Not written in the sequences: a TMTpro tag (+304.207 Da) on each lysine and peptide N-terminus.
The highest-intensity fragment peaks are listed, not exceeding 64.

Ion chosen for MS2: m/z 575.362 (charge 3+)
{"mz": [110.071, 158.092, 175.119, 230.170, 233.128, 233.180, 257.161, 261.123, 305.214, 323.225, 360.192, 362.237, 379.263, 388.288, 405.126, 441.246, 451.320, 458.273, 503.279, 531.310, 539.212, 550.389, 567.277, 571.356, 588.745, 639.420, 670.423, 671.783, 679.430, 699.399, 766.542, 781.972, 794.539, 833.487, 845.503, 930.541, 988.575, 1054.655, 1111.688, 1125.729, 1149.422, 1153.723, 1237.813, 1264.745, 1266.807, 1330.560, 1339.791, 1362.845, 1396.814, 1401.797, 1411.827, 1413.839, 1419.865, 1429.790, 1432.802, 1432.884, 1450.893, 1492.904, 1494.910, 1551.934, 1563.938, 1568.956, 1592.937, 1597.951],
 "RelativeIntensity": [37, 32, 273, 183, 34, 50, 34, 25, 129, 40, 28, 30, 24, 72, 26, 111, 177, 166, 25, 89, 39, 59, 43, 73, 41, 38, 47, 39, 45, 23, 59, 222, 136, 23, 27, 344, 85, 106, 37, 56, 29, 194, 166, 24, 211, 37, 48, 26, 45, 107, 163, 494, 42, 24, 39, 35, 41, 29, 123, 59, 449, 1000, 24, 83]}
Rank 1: GKPYVLPSVR
Confidence: high
Modified residues: only the fixed ones
Chemical formula: C68[13C]14H136N16[15N]4O19
Monoisotopic mass: 1723.0642 Da
Matched intensity: 33%
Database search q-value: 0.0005
Neutral mass: 1723.064 Da
Labelled peaks: 158.092 -> y_1-NH3, 175.119 -> y_1, 257.161 -> y_2-NH3, 305.214 -> cleaved tag, 360.192 -> int(PYV), 362.237 -> b_1, 441.246 -> y_4-NH3, 458.273 -> y_4, 571.356 -> y_5, 670.423 -> y_6, 766.542 -> a_2, 794.539 -> b_2, 833.487 -> y_7, 930.541 -> y_8, 1054.655 -> b_4, 1125.729 -> a_5, 1153.723 -> b_5, 1266.807 -> b_6, 1362.845 -> y_9, 1432.884 -> b_8-H2O, 1450.893 -> b_8

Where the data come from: Sample from Mus musculus. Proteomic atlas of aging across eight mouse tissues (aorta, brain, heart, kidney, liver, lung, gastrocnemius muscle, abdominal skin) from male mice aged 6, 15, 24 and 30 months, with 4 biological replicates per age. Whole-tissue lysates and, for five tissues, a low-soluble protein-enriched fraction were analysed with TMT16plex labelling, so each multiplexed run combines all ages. Conditions of this sample: strain: C57BL/6J; genotype: wild type; mixed in run: ages 6, 15, 24 and 30 months. Protein cleavage by trypsin. Spectra were acquired on Orbitrap Fusion Lumos.